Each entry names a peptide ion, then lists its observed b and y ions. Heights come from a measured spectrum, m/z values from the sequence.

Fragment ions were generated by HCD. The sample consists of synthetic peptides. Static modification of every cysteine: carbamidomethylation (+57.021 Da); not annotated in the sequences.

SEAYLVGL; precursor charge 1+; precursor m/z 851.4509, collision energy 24
217.082 ... 1 b2
288.119 ... 13 b3
288.192 ... 4 y3
401.276 ... 14 y4
451.182 ... 34 b4
564.266 ... 88 b5
663.335 ... 100 b6
720.356 ... 20 b7

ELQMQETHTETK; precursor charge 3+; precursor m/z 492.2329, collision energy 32
147.113 ... 100 y1
243.134 ... 16 b2
248.160 ... 61 y2
308.158 ... 16 y5^2+
358.682 ... 18 y6^2+
423.204 ... 18 y7^2+
478.251 ... 55 y4
487.233 ... 13 y8^2+
552.753 ... 55 y9^2+
615.310 ... 37 y5
616.782 ... 13 y10^2+
716.357 ... 32 y6
845.400 ... 42 y7
973.458 ... 16 y8

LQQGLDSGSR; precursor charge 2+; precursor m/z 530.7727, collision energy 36
175.119 ... 9 y1
242.150 ... 48 b2
262.151 ... 3 y2
319.172 ... 10 y3
370.208 ... 3 b3
406.204 ... 93 y4
410.201 ... 2 y8^2+
427.230 ... 1 b4
521.231 ... 40 y5
634.315 ... 12 y6
691.337 ... 84 y7
819.396 ... 100 y8
947.454 ... 4 y9

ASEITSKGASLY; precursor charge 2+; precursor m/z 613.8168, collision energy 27
159.076 ... 12 b2
182.081 ... 59 y1
288.119 ... 39 b3
295.165 ... 12 y2
382.197 ... 2 y3
401.203 ... 10 b4
466.738 ... 3 b10^2+
502.251 ... 7 b5
510.256 ... 2 y5
589.283 ... 2 b6
638.351 ... 10 y6
725.383 ... 30 y7
774.399 ... 5 b8
826.430 ... 100 y8
845.436 ... 15 b9
932.468 ... 33 b10
939.515 ... 38 y9
1045.552 ... 23 b11
1068.557 ... 12 y10

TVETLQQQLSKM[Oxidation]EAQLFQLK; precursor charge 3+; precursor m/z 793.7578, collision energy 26
147.113 ... 4 y1
201.123 ... 41 b2
260.197 ... 5 y2
330.166 ... 10 b3
388.255 ... 4 y3
431.214 ... 5 b4
535.324 ... 8 y4
544.298 ... 3 b5
626.342 ... 5 y10^2+
648.408 ... 6 y5
669.858 ... 11 y11^2+
702.364 ... 4 b12^2+
726.400 ... 6 y12^2+
766.885 ... 4 b13^2+
776.466 ... 9 y6
790.429 ... 7 y13^2+
800.415 ... 3 b7
802.403 ... 3 b14^2+
847.504 ... 9 y7
854.459 ... 11 y14^2+
866.433 ... 3 b15^2+
918.488 ... 26 y15^2+
922.975 ... 3 b16^2+
928.473 ... 1 b8
975.030 ... 17 y16^2+
976.546 ... 4 y8
1025.554 ... 34 y17^2+
1041.557 ... 2 b9
1060.538 ... 2 b18^2+
1090.075 ... 100 y18^2+
1123.582 ... 4 y9
1128.589 ... 1 b10
1139.609 ... 2 y19^2+